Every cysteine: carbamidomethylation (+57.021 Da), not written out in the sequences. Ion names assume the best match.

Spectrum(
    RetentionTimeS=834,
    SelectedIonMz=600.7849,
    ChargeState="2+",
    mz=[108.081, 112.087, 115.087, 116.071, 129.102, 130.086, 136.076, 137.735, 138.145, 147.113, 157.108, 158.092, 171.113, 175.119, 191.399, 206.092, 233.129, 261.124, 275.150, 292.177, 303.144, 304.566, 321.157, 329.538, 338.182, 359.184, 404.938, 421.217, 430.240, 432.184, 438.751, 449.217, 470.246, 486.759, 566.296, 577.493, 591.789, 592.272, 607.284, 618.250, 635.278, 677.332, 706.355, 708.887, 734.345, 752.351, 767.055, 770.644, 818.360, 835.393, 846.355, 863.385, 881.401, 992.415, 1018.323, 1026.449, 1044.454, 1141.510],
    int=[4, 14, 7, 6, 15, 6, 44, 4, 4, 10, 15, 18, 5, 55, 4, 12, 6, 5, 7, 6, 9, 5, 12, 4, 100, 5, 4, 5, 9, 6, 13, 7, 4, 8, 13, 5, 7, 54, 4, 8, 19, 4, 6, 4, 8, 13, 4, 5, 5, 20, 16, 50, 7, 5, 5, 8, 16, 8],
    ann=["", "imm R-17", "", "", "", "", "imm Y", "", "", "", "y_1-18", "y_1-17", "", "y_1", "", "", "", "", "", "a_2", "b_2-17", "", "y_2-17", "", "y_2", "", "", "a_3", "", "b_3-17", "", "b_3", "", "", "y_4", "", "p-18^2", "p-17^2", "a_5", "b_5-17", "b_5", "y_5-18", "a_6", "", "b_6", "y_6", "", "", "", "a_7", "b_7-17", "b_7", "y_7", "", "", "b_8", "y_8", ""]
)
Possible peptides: {"RYEGEVEYR": "99%"}
Modified residues: none
Monoisotopic mass: 1199.5571 Da
Mass error: -1.5 ppm
Share of listed intensity explained: 74%
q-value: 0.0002

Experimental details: Sampled organism(s): Salmo salar. The sample: material: blood serum. The proteins were cleaved with trypsin. Fragmentation was carried out by HCD, with Q Exactive as the instrument.